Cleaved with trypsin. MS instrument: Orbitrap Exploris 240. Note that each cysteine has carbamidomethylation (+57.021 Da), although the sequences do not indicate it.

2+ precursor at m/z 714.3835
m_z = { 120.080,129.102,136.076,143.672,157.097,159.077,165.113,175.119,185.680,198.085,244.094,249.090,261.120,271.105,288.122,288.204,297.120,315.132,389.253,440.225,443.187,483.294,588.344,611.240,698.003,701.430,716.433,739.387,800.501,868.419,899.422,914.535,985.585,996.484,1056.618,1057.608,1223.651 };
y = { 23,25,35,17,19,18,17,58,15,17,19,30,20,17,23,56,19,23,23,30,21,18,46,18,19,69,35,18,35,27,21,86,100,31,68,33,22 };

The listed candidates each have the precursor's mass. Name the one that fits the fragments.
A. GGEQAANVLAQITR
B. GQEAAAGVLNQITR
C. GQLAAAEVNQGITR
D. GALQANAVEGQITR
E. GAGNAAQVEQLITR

A: GGEQAANVLAQITR. Matched b and y fragment ions: 10 for A, 3 for B, 2 for C, 2 for D and 3 for E.

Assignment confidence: 99%
Labelled peaks:
175.119 y1
389.253 y3
588.344 y5
701.430 y6
800.501 y7
914.535 y8
985.585 y9
1056.618 y10
244.094 b3
443.187 b5
611.240 b7-NH3
297.120 internal-GEQ-H2O
315.132 internal-GEQ